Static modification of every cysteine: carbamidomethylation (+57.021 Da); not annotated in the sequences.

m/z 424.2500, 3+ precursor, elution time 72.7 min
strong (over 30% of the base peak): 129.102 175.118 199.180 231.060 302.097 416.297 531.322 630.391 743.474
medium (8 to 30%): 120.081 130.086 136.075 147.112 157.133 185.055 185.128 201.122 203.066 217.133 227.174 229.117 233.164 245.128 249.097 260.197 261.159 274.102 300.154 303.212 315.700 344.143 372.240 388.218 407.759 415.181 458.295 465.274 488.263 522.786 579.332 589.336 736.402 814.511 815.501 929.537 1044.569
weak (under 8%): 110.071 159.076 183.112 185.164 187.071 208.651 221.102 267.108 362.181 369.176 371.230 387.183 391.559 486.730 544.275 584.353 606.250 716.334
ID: LLDDALVDIKR [0.99]
PTMs: none
Elemental formula: C56H99N15O18
Intensity explained: 66%
Fragment assignments: 630.391 [y5] | 199.180 [a2] | 302.097 [int. DDA] | 531.322 [y4] | 231.060 [int. DD] | 743.474 [y6] | 175.118 [y1] | 416.297 [y3] | 522.786 [y9++] | 415.181 [int. LDDA] | 814.511 [y7] | 227.174 [b2] | 407.759 [y7++] | 372.240 [y6++] | 344.143 [int. LDD] | 203.066 [int. DD-CO] | 157.133 [int. AL-CO] | 929.537 [y8] | 465.274 [y8++] | 201.122 [int. LD-CO] | 315.700 [y5++] | 579.332 [y10++] | 1044.569 [y9] | 185.128 [int. AL] | 303.212 [y2] | 229.117 [int. LD] | 300.154 [int. DAL] | 187.071 [int. DA] | 208.651 [y3++] | 159.076 [int. DA-CO]

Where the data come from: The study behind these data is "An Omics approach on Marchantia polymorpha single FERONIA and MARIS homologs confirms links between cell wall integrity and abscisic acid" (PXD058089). Taxonomy: Marchantia polymorpha. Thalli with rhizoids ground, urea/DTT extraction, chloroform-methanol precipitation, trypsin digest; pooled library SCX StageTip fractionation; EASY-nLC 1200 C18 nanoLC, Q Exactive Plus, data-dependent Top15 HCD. Recorded for this sample: run type: fraction series; material: thallus with rhizoids; pooled conditions: Tak-1, Tak-2, Mpfer-1, Mpmri-1; extract: strong cation exchange fractionation; fraction: SCX fraction 8. Protease for the digest: trypsin. Setup: Q Exactive Plus, HCD.